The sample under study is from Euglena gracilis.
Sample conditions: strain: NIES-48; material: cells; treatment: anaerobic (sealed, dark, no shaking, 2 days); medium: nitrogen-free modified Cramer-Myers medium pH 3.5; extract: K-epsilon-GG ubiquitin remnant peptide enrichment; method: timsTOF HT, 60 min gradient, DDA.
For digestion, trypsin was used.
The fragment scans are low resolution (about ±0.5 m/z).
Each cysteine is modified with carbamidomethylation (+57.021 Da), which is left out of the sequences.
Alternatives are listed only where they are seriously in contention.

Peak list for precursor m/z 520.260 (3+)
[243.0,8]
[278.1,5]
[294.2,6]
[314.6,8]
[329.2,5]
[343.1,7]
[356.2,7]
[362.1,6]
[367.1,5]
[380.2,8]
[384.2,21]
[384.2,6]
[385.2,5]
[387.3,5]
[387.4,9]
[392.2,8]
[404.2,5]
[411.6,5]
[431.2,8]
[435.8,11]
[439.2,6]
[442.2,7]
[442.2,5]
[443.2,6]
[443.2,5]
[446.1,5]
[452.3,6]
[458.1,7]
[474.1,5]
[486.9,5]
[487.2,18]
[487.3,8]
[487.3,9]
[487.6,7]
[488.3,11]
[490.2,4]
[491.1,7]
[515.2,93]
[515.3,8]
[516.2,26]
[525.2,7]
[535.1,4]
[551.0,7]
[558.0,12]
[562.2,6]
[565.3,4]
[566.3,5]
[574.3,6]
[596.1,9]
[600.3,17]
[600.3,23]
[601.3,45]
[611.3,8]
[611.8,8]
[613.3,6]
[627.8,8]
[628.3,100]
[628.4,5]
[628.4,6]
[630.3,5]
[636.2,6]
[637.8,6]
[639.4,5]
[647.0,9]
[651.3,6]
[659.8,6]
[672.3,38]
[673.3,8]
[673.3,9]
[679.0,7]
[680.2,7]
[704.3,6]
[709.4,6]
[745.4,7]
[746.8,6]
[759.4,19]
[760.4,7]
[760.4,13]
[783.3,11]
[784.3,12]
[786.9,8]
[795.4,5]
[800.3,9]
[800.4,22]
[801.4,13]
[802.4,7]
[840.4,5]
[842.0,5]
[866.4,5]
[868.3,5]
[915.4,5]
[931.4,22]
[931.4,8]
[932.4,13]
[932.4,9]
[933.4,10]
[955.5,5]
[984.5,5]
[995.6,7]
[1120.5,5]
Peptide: RINMLMQACFFK
Certainty: 99%
Mods: only the fixed ones | Calculated mass: 1557.7618 Da | Bonds covered: 7 of 11 | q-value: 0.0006 | Protein: Pyruvate dehydrogenase [NADP(+)], mitochondrial (PNO, Q94IN5) | Residues: 623-634 | Measured neutral mass: 1557.758 Da | Order taken from the database: R1-N3, C9-F10, F11-K12
Assignments: y2 = 294.2, a3 = 356.2, b6^2 = 380.2, b3 = 384.2, a4 = 487.2, b4 = 515.2, a5 = 600.3, y4 = 601.3, b5-17 = 611.3, b5 = 628.3, y5 = 672.3, y5 M+1 = 673.3, b6 = 759.4, b6 M+1 = 760.4, y6-17 = 783.3, y6 = 800.4, y6 M+1 = 801.4, y7 = 931.4